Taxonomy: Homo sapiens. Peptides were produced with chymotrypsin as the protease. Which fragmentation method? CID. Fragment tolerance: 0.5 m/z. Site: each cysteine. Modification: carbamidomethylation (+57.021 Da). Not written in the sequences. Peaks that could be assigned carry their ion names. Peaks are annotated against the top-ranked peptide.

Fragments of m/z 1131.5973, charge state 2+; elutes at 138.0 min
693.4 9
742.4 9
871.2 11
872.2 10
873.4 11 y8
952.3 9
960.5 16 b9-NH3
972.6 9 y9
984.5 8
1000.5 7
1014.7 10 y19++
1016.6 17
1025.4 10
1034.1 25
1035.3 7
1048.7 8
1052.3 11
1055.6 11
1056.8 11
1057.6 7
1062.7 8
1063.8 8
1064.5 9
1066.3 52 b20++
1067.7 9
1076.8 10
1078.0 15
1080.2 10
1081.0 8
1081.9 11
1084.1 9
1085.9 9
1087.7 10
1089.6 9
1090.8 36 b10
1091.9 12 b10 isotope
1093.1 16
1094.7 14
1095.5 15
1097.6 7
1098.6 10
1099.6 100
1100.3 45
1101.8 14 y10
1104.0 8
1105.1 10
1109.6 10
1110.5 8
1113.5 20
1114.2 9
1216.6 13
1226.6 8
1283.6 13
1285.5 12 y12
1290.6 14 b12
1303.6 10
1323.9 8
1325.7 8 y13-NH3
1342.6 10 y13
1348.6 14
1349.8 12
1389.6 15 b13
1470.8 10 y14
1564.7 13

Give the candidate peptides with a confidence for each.
  SM[+15.9949]SLLEDKGLAEVSKVAEQVL: near certain, 99%

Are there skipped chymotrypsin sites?
3, located after L4, L5 and L10.